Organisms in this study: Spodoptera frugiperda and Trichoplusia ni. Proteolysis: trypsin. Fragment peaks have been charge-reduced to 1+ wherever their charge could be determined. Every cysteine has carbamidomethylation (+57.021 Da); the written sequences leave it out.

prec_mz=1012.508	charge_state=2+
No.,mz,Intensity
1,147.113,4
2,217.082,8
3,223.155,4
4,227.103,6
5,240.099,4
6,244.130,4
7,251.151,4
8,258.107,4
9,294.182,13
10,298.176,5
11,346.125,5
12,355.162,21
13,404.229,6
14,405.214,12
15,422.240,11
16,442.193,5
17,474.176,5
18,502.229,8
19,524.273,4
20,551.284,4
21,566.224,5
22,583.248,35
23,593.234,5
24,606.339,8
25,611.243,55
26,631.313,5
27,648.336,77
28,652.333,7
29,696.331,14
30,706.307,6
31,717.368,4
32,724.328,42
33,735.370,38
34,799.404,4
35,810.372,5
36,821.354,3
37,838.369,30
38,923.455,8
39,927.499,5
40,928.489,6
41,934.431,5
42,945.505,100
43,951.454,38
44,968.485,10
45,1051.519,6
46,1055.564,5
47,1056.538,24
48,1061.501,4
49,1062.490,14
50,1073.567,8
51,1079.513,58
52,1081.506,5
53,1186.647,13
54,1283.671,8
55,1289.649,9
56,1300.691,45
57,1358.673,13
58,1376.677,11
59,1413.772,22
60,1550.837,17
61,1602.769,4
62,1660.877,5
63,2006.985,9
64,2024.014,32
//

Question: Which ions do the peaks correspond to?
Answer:
147.113,y1 +K
294.182,y2 +F
422.240,y3 +Q
551.284,y4 +E
648.336,y5 +P
735.370,y6 +S
945.505,y8 +PL
1073.567,y9 +Q
1186.647,y10 +L
1300.691,y11 +N
1413.772,y12 +I
1550.837,y13 +H
217.082,b2 +SE
346.125,b3 +E
611.243,b5 +QH
724.328,b6 +I
838.369,b7 +N
951.454,b8 +L
1079.513,b9 +Q
1289.649,b11 +PL
1376.677,b12 +S
1602.769,b14 +PE
404.229,y3-H2O
405.214,y3-NH3
631.313,y5-NH3
927.499,y8-H2O
1056.538,y9-NH3
1283.671,y11-NH3
1660.877,y14-H2O
593.234,b5-H2O
934.431,b8-NH3
1061.501,b9-H2O
1062.490,b9-NH3
1358.673,b12-H2O
583.248,a5
696.331,a6
810.372,a7
923.455,a8
1051.519,a9
2024.014,parent
223.155,int(HI-CO)
227.103,int(PE)
240.099,int(EQ-H2O)
251.151,int(HI)
258.107,int(EQ)
298.176,int(PLS)
355.162,int(PEQ)
442.193,int(SPEQ)
502.229,int(PEQF)
524.273,int(PLSPE)
652.333,int(PLSPEQ)

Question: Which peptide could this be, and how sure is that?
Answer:
#1 SEEQHINLQPLSPEQFK, probability 0.99

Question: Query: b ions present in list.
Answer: b2, b3, b5, b6, b7, b8, b9, b11, b12 and b14.

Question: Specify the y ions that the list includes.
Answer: y1, y2, y3, y4, y5, y6, y8, y9, y10, y11, y12 and y13.